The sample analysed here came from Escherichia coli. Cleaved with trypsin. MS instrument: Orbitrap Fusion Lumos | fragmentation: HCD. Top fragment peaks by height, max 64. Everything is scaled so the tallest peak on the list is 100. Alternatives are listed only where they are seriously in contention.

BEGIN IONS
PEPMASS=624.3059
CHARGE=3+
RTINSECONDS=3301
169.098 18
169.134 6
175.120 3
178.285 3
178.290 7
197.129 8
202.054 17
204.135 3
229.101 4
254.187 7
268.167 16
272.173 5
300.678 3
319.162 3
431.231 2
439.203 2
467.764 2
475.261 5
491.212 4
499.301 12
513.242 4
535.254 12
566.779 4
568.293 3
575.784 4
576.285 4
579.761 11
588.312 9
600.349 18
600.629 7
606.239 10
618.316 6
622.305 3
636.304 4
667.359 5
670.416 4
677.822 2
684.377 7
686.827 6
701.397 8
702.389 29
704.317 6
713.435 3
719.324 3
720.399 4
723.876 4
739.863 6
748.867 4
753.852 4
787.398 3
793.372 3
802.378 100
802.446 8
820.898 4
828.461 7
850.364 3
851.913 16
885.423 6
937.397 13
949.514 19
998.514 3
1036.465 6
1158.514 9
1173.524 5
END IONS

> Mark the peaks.
169.098 [b2] | 169.134 [internal PV-CO] | 197.129 [internal PV] | 204.135 [y2] | 268.167 [b3] | 319.162 [y3] | 431.231 [internal PVYA] | 467.764 [b9(2+)] | 491.212 [y5] | 535.254 [y15(3+)] | 568.293 [internal PVYAH] | 600.629 [y17(3+)] | 606.239 [y6] | 667.359 [internal PVYAHV] | 704.317 [y13(2+)] | 719.324 [y7] | 753.852 [y14(2+)] | 793.372 [y15-H2O(2+)] | 802.378 [y15(2+)] | 850.364 [y8] | 851.913 [y16(2+)] | 937.397 [y9] | 1036.465 [y10] | 1173.524 [y11]

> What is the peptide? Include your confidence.
1. APVPVYAHVSMIN(+0.98)GDDGK 0.99